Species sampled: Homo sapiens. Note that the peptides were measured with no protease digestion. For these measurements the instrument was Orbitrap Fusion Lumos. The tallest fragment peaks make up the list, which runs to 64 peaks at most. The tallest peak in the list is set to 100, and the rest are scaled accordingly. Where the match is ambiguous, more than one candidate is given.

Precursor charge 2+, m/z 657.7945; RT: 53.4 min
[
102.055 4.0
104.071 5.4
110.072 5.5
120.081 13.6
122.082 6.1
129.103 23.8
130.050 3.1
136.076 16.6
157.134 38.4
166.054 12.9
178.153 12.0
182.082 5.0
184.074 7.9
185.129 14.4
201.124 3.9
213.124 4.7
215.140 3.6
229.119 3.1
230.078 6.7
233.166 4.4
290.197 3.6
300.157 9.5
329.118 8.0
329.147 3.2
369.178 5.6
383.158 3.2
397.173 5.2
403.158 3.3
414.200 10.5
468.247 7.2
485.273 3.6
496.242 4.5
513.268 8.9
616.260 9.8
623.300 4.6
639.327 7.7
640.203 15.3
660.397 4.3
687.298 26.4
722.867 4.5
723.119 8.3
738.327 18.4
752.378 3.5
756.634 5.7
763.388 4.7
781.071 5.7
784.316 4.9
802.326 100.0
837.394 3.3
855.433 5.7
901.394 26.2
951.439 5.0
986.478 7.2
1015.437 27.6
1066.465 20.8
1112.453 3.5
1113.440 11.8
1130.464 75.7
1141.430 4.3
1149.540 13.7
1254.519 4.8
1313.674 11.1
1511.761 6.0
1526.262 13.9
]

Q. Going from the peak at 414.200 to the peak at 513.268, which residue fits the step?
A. With a residue mass of 99.068, valine (V) matches the gap of 99.068.

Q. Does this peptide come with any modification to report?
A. Yes, as follows: oxidation on M11.

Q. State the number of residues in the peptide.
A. Its length is 11 residues.

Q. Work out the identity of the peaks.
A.
166.05 → y1 +M(+15.99)
329.12 → y2 +Y
616.26 → y4 +RM
687.30 → y5 +A
802.33 → y6 +D
901.39 → y7 +V
1015.44 → y8 +N
1130.46 → y9 +D
185.13 → b2 +AL
300.16 → b3 +D
414.20 → b4 +N
513.27 → b5 +V
855.43 → b8 +DAR
986.48 → b9 +M
1149.54 → b10 +Y
102.06 → y1-CH4SO
623.30 → y5-CH4SO
738.33 → y6-CH4SO
784.32 → y6-H2O
837.39 → y7-CH4SO
951.44 → y8-CH4SO
1066.47 → y9-CH4SO
1112.45 → y9-H2O
1113.44 → y9-NH3
397.17 → b4-NH3
496.24 → b5-NH3
157.13 → a2
485.27 → a5
201.12 → int(LD-CO)
229.12 → int(LD)
230.08 → int(DN)
329.15 → int(DNV)
136.08 → Imm-Y

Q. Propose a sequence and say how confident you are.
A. ALDNVDARMYM(+15.99)
Confidence in the match: secure
Other candidates: -